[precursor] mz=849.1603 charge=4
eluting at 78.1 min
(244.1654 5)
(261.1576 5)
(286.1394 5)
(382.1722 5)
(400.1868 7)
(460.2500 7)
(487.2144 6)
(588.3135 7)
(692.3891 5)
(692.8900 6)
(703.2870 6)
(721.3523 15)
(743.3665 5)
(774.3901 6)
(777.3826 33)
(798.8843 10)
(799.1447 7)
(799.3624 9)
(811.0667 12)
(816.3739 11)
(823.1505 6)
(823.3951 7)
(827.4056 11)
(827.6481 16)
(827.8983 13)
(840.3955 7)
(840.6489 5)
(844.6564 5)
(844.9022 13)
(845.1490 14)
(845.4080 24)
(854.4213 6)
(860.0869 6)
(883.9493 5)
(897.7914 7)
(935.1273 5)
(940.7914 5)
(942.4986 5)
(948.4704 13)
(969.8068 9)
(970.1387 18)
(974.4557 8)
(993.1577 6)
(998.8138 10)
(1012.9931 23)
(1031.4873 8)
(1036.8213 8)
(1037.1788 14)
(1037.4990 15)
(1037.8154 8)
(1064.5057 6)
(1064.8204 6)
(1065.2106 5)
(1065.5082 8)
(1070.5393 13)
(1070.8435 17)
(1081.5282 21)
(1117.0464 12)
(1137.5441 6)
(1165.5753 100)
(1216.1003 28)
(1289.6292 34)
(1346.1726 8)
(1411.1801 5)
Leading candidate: SPTNSSEIFTPAHEENVRFIYEAWQGVER, confident
Modifications: none
Formula: C151H221N41O49
Calculated mass: 3392.6062 Da
Mass error: +1.7 ppm
Intensity explained: 69%
Bond coverage: 19 of 28
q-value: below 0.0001
Species: Mus musculus
Measured neutral mass: 3392.612 Da
Interpreted peaks:
460.25,y4
588.31,y5
774.39,y6
974.46,y8
1137.54,y9
777.38,y12 2+
883.95,y14 2+
948.47,y15 2+
1012.99,y16 2+
1081.53,y17 2+
721.35,y17 3+
1117.05,y18 2+
1165.58,y19 2+
1216.10,y20 2+
811.07,y20 3+
1289.63,y21 2+
860.09,y21 3+
1346.17,y22 2+
897.79,y22 3+
940.79,y23 3+
969.81,y24 3+
998.81,y25 3+
1036.82,y26 3+
286.14,b3
400.19,b4
487.21,b5
703.29,b7
816.37,b8
1064.51,b10
827.41,y7-H2O
382.17,b4-H2O
799.36,b8-NH3
844.66,precursor-H2O 4+
844.90,precursor-NH3 4+
261.16,internal IF
845.15,precursor-NH3 4+ isotope
970.14,y24 3+ isotope
1065.51,b10 isotope

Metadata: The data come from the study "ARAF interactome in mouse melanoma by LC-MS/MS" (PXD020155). This one is from Mus musculus. Conditions of this sample: strain: NRAS-mutated mouse melanoma cells; material: cultured melanoma cells; medium: HAM F-12 with 10% fetal bovine serum; extract: anti-ARAF immunoprecipitation, on-bead tryptic digest. Proteolysis: trypsin. Mass spectrometer Q Exactive HF-X, fragmentation HCD.